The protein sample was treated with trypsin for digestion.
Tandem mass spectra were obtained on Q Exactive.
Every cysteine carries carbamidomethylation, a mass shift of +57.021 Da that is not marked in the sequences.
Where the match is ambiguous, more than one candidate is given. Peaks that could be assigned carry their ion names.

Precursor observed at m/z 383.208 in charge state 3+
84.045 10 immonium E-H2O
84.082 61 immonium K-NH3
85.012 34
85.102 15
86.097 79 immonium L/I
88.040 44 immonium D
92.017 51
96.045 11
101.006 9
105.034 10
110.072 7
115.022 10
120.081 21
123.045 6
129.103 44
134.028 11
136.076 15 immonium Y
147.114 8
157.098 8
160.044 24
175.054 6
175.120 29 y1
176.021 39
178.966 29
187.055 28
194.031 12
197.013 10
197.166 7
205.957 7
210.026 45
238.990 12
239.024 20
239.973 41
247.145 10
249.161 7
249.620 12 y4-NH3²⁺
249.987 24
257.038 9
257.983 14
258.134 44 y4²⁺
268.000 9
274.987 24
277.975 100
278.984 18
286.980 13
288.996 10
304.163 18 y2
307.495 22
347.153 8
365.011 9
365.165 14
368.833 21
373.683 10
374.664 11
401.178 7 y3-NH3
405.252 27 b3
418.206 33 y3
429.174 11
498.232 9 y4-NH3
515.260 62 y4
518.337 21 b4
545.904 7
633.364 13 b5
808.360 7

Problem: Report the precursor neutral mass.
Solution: Result 1146.602 Da; calc: (m/z − 1.00728) × 3.

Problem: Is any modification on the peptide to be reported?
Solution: No modifications to list.

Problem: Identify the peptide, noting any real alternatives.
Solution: KLYLDPNER
Estimated confidence: firm, 99%

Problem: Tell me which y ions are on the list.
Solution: y1, y2, y3 and y4.